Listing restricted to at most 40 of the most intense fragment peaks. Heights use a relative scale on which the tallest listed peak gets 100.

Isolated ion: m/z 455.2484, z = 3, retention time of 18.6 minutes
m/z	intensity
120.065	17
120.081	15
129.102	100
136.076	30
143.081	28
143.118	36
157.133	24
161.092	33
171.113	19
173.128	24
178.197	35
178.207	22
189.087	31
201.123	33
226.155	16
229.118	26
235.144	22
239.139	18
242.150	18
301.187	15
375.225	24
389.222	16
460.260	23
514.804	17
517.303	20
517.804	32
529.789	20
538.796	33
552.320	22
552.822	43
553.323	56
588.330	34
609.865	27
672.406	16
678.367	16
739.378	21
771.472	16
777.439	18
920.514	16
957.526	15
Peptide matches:
1) STVEETDKKIIT, high, 90%
Formula: C58H102N14O23; Calculated monoisotopic mass: 1362.7242 Da; Precursor mass error: -0.6 ppm; Explained intensity: 16%; Bonds covered: 3 of 11; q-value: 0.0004; Measured neutral mass: 1362.723 Da
Fragment assignments:
120.065	17	y1
120.081	15	?
129.102	100	?
136.076	30	?
143.081	28	?
143.118	36	?
157.133	24	?
161.092	33	a2
171.113	19	?
173.128	24	?
178.197	35	?
178.207	22	?
189.087	31	b2
201.123	33	?
226.155	16	?
229.118	26	?
235.144	22	?
239.139	18	?
242.150	18	?
301.187	15	?
375.225	24	?
389.222	16	?
460.260	23	?
514.804	17	?
517.303	20	?
517.804	32	?
529.789	20	y9-H2O²⁺
538.796	33	y9²⁺
552.320	22	?
552.822	43	?
553.323	56	?
588.330	34	y10²⁺
609.865	27	?
672.406	16	?
678.367	16	?
739.378	21	?
771.472	16	?
777.439	18	?
920.514	16	?
957.526	15	?

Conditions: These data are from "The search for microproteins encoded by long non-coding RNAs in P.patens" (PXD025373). The sample was obtained from Physcomitrium patens. The sample: material: gametophore; extract: endogenous peptides. The peptides were measured without protease digestion. Mass spectrometer Q Exactive HF, fragmentation HCD.